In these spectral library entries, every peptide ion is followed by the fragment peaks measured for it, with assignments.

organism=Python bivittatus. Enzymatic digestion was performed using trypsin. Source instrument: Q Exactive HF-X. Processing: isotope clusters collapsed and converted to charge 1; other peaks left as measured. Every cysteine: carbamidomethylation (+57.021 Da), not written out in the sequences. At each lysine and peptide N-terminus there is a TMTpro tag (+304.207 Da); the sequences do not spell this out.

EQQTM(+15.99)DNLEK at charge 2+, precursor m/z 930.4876
230.170: 8;
232.177: 3;
233.180: 7;
288.203: 3;
305.214: 7 <tag ion>;
388.288: 3;
434.257: 16 <b_1+>;
451.320: 20 <y_1+>;
562.315: 8 <b_2+>;
580.363: 9 <y_2+>;
605.358: 8;
690.374: 9 <b_3+>;
693.446: 5 <y_3+>;
791.422: 7 <b_4+>;
807.489: 15 <y_4+>;
889.481: 5;
922.523: 4 <y_5+>;
979.537: 8;
989.485: 11 <b_6-CH4SO+>;
1005.553: 5 <y_6-CH4SO+>;
1053.484: 5 <b_6+>;
1103.526: 5 <b_7-CH4SO+>;
1106.601: 7 <y_7-CH4SO+>;
1170.599: 3 <y_7+>;
1216.618: 6 <b_8-CH4SO+>;
1345.653: 8 <b_9-CH4SO+>;
1409.660: 4 <b_9+>;
1566.800: 3;
1617.809: 18;
1634.830: 46;
1638.840: 8;
1639.847: 18;
1681.805: 5;
1698.826: 19;
1702.839: 3;
1703.839: 9;
1778.943: 11;
1795.967: 100;
1841.939: 6;
1859.958: 43 <prec+>
Probability: 99%